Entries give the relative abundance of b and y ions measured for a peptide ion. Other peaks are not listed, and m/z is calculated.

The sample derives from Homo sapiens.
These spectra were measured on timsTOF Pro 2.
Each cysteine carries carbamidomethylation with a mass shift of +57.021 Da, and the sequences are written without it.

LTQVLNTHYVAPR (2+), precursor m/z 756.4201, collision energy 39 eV
272.172 655 y_2
343.198 287 b_3
343.209 528 y_3
442.266 838 b_4
442.277 815 y_4
555.350 482 b_5
605.341 999 y_5
742.399 551 y_6
843.447 907 y_7
907.500 276 b_8
957.490 666 y_8
1070.563 264 b_9
1070.574 333 y_9
1169.631 115 b_10
1169.643 528 y_10
1297.701 115 y_11
1398.749 368 y_12

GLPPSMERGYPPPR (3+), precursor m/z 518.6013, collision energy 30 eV
272.172 503 y_2
369.224 314 y_3
421.735 387 y_7(2+)
463.232 467 b_9(2+)
466.277 394 y_4
486.257 73 y_8(2+)
551.777 299 y_9(2+)
595.293 460 y_10(2+)
643.819 999 y_11(2+)
686.362 160 y_6
692.346 605 y_12(2+)

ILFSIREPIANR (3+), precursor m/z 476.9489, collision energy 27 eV
360.199 288 y_3
473.283 234 y_4
528.301 405 y_9(2+)
570.336 216 y_5
601.836 999 y_10(2+)
658.378 189 y_11(2+)
699.378 252 y_6
730.461 414 b_6

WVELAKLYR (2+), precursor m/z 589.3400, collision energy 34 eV
286.155 446 b_2
338.182 437 y_2
415.198 401 b_3
451.266 392 y_3
528.282 205 b_4
579.361 428 y_4
599.319 98 b_5
650.398 999 y_5
763.482 464 y_6
892.525 419 y_7
991.594 321 y_8

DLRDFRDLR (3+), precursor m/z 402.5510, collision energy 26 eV
288.203 940 y_2
353.703 999 y_5(2+)
385.219 348 b_3
402.212 335 b_6(2+)
403.230 532 y_3
411.217 348 y_6(2+)
459.725 322 b_7(2+)
489.267 79 y_7(2+)
500.246 335 b_4
516.267 329 b_8(2+)
647.315 223 b_5
706.399 177 y_5

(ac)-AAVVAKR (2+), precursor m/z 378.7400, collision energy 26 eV
284.160 157 b_3
303.214 102 y_2
374.251 523 y_3
383.229 183 b_4
473.319 999 y_4
572.388 743 y_5
582.361 198 b_6
643.425 194 y_6

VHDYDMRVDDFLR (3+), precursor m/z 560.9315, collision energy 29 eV
237.135 200 b_2
352.162 154 b_3
435.271 260 y_3
459.200 154 b_7(2+)
460.751 305 y_7(2+)
526.271 999 y_8(2+)
550.298 116 y_4
583.785 189 y_9(2+)
623.761 102 b_10(2+)
630.252 88 b_5
665.316 347 y_10(2+)
665.325 371 y_5
722.830 330 y_11(2+)
764.394 158 y_6
791.359 189 y_12(2+)

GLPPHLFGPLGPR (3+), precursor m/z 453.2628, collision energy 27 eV
329.193 529 y_3
442.277 661 y_4
497.285 176 y_9(2+)
502.277 749 b_5
539.330 661 y_5
545.811 338 y_10(2+)
592.335 691 b_12(2+)
594.338 441 y_11(2+)
596.352 896 y_6
743.420 999 y_7
856.504 147 y_8

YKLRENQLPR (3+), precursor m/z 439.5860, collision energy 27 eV
272.172 281 y_2
385.256 211 y_3
456.754 235 y_7(2+)
466.751 145 b_7(2+)
513.296 999 y_8(2+)
513.314 314 y_4
577.344 483 y_9(2+)
627.357 98 y_5
690.393 272 b_5
756.400 52 y_6
804.436 230 b_6
932.495 277 b_7

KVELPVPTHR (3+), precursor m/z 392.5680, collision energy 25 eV
228.171 255 b_2
357.213 372 b_3
413.226 56 y_3
470.297 168 b_4
510.278 999 y_4
567.350 392 b_5
609.347 194 y_5
666.419 255 b_6
706.399 173 y_6
819.484 255 y_7

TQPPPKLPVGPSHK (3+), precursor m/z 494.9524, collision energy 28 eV
230.114 178 b_2
284.172 714 y_2
361.203 999 y_7(2+)
468.257 232 y_4
525.278 856 y_5
530.319 606 y_10(2+)
578.846 803 y_11(2+)
627.372 375 y_12(2+)
721.399 375 y_7
834.483 178 y_8
962.578 178 y_9
1059.631 410 y_10
1156.684 375 y_11

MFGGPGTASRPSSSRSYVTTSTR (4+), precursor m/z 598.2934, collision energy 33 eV
279.116 999 b_2
283.151 755 y_5(2+)
363.199 466 y_3
464.246 644 y_4
535.783 122 y_9(2+)
565.294 688 y_5
579.299 389 y_10(2+)
617.288 644 b_13(2+)
664.362 455 y_6
666.331 278 y_12(2+)
714.857 422 y_13(2+)
827.426 278 y_7
871.943 111 y_16(2+)
913.436 655 b_18(2+)
914.458 266 y_8
922.466 733 y_17(2+)
1108.524 122 b_22(2+)